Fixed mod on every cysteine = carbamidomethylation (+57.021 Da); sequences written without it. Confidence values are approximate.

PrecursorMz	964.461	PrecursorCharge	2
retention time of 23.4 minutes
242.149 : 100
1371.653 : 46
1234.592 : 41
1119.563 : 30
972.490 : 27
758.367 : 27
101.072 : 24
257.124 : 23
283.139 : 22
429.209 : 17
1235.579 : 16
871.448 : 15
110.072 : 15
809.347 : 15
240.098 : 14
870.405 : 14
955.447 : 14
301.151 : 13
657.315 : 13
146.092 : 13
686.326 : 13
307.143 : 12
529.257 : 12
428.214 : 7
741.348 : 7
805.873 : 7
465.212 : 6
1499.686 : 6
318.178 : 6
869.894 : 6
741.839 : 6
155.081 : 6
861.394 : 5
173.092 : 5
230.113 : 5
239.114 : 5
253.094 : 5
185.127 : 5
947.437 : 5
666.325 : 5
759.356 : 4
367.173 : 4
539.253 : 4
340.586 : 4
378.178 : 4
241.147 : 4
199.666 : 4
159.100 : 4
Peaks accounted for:
101.072 imm Q
110.072 imm H
155.081 b2-H2O
173.092 b2
185.127 y1
230.113 internal-TQ
242.149 y2
253.094 internal-HD
257.124 internal-QQ
283.139 b3-H2O
301.151 b3
428.214 y4
429.209 b4
529.257 y5
539.253 b5-H2O
657.315 y6
686.326 y12++
741.348 y7-NH3
741.839 b13-H2O++
758.367 y7
805.873 y14-NH3++
809.347 b7
869.894 y15-NH3++
871.448 y8
955.447 p-H2O++
972.490 y9
1119.563 y10
1234.592 y11
1371.653 y12
1499.686 y13
ID: ATQQQHDFTLTQTADGR[Label:13C(6)15N(4)]
Certainty: high
Molecular formula: C73[13C]6H124N22[15N]4O30 | Monoisotopic mass: 1926.9059 Da | Explained intensity: 81% | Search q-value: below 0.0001 | Species: Homo sapiens | Precursor neutral mass: 1926.907 Da | Order not shown by the fragments: A1-T2, A14-D15

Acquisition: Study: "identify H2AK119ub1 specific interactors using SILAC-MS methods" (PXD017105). Sample from Homo sapiens. Recorded for this sample: strain: HEK293T; material: nuclear extract pull-down; extract: mononucleosome pull-down, in-gel digest; bait: H2AK119ub1 mononucleosome and unmodified H2A mononucleosome mixed. Digestion enzyme: trypsin. MS instrument: Q Exactive | fragmentation: HCD.